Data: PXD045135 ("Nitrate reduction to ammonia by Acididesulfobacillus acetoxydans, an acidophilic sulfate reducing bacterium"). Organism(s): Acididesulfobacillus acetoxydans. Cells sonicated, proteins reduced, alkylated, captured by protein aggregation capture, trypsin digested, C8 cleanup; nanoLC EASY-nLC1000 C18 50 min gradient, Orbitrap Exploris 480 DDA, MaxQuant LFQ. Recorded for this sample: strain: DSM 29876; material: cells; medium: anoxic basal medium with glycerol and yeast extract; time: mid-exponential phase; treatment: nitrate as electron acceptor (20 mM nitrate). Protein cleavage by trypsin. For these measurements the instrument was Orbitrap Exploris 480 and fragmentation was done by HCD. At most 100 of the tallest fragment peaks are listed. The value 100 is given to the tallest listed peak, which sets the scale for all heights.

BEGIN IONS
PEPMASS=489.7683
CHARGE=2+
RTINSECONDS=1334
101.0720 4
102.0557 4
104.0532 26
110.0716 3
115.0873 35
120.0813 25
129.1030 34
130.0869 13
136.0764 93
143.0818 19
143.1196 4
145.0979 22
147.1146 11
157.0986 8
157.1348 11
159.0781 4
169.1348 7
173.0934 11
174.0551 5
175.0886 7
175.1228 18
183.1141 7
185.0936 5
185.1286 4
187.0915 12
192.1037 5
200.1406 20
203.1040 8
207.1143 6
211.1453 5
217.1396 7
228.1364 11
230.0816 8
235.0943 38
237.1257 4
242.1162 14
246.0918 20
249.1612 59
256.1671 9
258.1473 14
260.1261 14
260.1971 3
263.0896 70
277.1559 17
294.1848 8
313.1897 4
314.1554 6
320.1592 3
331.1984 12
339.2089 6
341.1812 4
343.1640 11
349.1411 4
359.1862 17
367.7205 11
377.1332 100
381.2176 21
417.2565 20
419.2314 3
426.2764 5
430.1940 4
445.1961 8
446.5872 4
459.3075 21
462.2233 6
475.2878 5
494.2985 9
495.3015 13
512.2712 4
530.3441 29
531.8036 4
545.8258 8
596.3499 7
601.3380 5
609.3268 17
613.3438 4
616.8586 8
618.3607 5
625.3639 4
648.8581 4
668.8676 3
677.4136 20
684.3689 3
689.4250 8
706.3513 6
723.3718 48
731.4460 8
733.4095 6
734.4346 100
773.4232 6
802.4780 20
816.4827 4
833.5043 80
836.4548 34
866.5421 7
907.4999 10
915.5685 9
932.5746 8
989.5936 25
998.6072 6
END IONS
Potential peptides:
- AALNDISFK, almost certain
PTMs: none; Elemental formula: C44H71N11O14; Matched intensity: 21%; Protein: Pentapeptide repeat (DEACI_0300, A0A8S0WKW9); Residues: 226-234; Taxon: Acididesulfobacillus acetoxydans; Residues the ladder does not order: none
Annotation: 147.11 -> y1, 294.18 -> y2, 381.22 -> y3, 494.30 -> y4, 609.33 -> y5, 723.37 -> y6, 836.45 -> y7, 907.50 -> y8, 143.08 -> b2, 256.17 -> b3, 129.10 -> y1-H2O, 130.09 -> y1-NH3, 277.16 -> y2-NH3, 706.35 -> y6-NH3, 115.09 -> a2, 120.08 -> immonium F